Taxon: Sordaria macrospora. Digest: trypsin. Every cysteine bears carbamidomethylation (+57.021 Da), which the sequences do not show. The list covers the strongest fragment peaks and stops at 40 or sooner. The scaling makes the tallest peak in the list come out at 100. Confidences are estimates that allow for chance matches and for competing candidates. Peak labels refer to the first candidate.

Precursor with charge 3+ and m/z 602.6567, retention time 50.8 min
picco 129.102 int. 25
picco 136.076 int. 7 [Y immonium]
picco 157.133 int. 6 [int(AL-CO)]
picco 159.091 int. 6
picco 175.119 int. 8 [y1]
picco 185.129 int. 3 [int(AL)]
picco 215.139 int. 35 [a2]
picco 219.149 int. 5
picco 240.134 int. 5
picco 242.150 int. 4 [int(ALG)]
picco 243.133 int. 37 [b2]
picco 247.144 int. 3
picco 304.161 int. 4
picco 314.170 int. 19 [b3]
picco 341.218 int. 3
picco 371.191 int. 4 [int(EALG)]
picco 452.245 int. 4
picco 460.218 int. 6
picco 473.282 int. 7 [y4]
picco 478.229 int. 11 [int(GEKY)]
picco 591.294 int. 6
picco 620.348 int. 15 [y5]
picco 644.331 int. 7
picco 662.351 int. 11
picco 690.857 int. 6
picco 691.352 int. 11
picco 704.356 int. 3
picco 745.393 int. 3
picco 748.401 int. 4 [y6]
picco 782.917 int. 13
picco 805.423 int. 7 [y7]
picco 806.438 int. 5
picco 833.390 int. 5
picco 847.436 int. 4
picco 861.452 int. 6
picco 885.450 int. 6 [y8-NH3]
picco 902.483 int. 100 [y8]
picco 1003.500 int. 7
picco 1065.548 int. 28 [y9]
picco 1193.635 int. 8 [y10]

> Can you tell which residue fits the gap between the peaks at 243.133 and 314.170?
Spacing 71.037 -> alanine (A), residue mass 71.037.

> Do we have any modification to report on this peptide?
None.

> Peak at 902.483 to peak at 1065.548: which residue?
Peak-to-peak difference 163.065; matches tyrosine (Y), residue mass 163.063.

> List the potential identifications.
LEALGEKYPGQFANLR
Confidence in the match: almost certain, 99%
Probably mixed in: HVSPAGAAIGLELTADER (3+, m/z 602.98): y2 304.161, b8 691.352, y6 704.356, b10 861.452, y9 1003.500